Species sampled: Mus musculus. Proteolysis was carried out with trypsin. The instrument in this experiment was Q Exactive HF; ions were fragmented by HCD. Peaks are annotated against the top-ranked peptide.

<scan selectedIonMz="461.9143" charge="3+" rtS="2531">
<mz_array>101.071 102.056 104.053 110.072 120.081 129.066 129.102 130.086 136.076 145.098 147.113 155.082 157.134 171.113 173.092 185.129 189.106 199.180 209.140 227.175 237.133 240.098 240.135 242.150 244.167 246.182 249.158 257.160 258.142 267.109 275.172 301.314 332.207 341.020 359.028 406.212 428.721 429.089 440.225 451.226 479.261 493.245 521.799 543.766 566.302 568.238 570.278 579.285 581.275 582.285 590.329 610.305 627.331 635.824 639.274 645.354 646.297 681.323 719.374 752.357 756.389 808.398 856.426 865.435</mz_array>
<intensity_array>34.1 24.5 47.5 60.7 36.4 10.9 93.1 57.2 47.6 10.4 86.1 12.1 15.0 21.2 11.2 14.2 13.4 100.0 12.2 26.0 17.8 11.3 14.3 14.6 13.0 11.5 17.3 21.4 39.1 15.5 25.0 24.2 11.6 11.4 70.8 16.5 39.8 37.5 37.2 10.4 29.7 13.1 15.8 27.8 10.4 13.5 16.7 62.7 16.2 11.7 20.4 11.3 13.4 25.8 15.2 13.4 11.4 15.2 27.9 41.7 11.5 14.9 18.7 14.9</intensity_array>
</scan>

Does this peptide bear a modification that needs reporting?
No, there is none to report.

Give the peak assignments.
147.113 = y1 +K, 275.172 = y2 +Q, 406.212 = y3 +M, 590.329 = y5 +AL, 719.374 = y6 +E, 856.426 = y7 +H, 428.721 = y7^2, 493.245 = y8^2 +E, 543.766 = y9^2 +T, 579.285 = y10^2 +A, 635.824 = y11^2 +L, 227.175 = b2 +IL, 865.435 = b8, 129.102 = y1-18, 130.086 = y1-17, 257.160 = y2-18, 258.142 = y2-17, 570.278 = y10-18^2, 610.305 = b11-18^2, 199.180 = a2, 145.098 = internal AT-28, 155.082 = internal AT-18, 157.134 = internal LA-28, 173.092 = internal AT, 185.129 = internal LA, 267.109 = internal EH, 101.071 = imm(Q), 102.056 = imm(E), 104.053 = imm(M), 110.072 = imm(H)

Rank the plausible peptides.
ILATEHEALMQK (secure)

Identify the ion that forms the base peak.
The signal at m/z 199.180 is annotated a2: the first 2 residues (IL), charge 1+, minus CO.

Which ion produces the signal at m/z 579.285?
The identity of the m/z 579.285 peak is y10^2: the last 10 residues (ATEHEALMQK), charge 2+.

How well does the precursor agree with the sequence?
The computed m/z is 461.9149; the error is therefore -1.2 ppm.

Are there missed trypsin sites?
No site was missed.